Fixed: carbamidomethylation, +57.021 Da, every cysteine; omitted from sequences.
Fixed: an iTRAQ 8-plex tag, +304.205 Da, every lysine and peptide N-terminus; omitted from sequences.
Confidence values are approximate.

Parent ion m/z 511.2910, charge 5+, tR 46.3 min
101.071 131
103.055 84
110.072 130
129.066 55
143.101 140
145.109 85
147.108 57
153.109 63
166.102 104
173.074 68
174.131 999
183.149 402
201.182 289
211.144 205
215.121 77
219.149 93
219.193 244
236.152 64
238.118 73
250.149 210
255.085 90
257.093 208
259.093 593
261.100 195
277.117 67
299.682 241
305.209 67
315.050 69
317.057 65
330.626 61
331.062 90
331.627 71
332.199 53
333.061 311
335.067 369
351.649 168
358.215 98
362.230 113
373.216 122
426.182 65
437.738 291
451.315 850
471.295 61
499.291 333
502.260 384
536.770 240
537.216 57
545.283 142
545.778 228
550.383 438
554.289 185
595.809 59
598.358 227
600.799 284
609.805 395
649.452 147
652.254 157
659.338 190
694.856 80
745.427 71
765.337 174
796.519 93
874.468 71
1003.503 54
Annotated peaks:
y1 +K 451.315
y2 +V 550.383
y3 +V 649.452
y4 +F 796.519
b1 +G 362.230
b2 +H 499.291
b2++ 250.149
b3 +V 598.358
b3++ 299.682
b4 +F 745.427
b4++ 373.216
b5 +E 874.468
b5++ 437.738
b6 +E 1003.503
b6++ 502.260
b7++ +S 545.778
b8++ +Q 609.805
b9++ +V 659.338
b10++ +A 694.856
b7-H2O++ 536.770
b8-H2O++ 600.799
a2 471.295
int AG 129.066
int PI-CO 183.149
int PI 211.144
int EE 259.093
int FE 277.117
immonium Q 101.071
immonium H 110.072
tag ion 305.209
Leading candidate: GHVFEESQVAGTPIFVVK (confidence 99%)
Mods: only the fixed ones; Calculated mass: 2551.4260 Da; Error: -2.9 ppm; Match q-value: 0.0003; From protein: Elongation factor 2 (Q8AY86); Protein positions: 114-131; Organism: Ctenopharyngodon idella; Observed mass: 2551.419 Da; Residues whose order the peaks leave open: G11-I14

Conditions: Protein digestion was performed with trypsin. Acquired on Q Exactive.